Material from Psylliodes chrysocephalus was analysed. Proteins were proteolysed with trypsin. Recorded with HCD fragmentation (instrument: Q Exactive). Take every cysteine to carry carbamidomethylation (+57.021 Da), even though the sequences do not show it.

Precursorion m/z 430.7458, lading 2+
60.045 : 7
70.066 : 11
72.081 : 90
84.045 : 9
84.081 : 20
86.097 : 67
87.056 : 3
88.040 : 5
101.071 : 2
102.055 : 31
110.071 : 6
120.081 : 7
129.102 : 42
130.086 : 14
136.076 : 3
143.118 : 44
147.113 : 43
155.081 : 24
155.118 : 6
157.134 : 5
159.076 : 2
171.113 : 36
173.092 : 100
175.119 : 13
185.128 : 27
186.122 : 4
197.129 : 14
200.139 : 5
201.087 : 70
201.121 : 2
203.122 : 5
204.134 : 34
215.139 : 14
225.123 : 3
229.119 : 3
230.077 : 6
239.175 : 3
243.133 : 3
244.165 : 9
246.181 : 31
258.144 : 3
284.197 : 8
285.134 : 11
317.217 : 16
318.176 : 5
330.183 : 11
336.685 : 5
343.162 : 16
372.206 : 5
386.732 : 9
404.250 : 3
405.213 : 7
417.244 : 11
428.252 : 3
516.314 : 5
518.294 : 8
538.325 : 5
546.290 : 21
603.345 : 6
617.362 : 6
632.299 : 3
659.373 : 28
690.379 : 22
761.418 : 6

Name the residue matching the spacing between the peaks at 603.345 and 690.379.
The spacing comes out at 87.034. That corresponds to serine (S), residue mass 87.032.

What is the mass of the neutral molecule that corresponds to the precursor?
With 1.00728 as the proton mass, (m/z − 1.00728) × 2 = 859.477 Da.

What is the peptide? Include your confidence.
1) VASSVLER (99%)

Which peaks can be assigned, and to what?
[(175.119, "y1"), (417.244, "y3"), (516.314, "y4"), (603.345, "y5"), (690.379, "y6"), (761.418, "y7"), (171.113, "b2"), (258.144, "b3"), (336.685, "y6-H2O++"), (372.206, "y7-H2O++"), (143.118, "a2"), (60.045, "imm. S"), (72.081, "imm. V"), (84.045, "imm. E-H2O"), (86.097, "imm. L/I"), (102.055, "imm. E")]

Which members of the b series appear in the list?
b2 and b3.